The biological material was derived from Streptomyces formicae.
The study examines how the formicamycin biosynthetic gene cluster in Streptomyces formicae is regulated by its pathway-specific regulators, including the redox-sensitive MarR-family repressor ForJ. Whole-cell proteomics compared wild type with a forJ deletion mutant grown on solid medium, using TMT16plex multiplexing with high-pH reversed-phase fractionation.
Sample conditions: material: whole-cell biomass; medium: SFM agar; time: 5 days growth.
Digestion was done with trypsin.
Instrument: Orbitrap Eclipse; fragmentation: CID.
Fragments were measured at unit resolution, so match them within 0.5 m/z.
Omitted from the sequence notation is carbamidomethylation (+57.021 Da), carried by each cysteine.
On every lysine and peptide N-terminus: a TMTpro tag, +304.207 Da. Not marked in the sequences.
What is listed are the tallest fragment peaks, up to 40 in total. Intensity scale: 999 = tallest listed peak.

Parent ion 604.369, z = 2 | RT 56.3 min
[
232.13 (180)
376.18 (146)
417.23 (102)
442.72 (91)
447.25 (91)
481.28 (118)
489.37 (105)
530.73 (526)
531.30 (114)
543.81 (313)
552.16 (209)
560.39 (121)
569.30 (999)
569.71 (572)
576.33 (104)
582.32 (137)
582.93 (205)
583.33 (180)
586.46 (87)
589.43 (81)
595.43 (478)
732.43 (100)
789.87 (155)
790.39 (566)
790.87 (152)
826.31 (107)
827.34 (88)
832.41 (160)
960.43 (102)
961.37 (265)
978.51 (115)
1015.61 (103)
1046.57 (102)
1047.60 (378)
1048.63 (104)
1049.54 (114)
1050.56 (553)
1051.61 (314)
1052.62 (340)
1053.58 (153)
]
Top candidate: AAITATSLR
Est. probability: 0.99
Not ruled out: nothing close
Chemical formula: C46[13C]7H95N13[15N]2O16 | Monoisotopic mass: 1206.7257 Da | Bond coverage: 4 of 8 | Protein: Quinone oxidoreductase (KY5_4126, A0A291QCE0) | Position in protein: 257-265 | Measured neutral mass: 1206.723 Da | Residues whose order the peaks leave open: T4-A5, T6-R9
Marked peaks:
* 376.18 = b1
* 447.25 = b2
* 560.39 = b3
* 595.43 = precursor-H2O(2+)
* 732.43 = b5
* 832.41 = y8
* 1015.61 = b8-H2O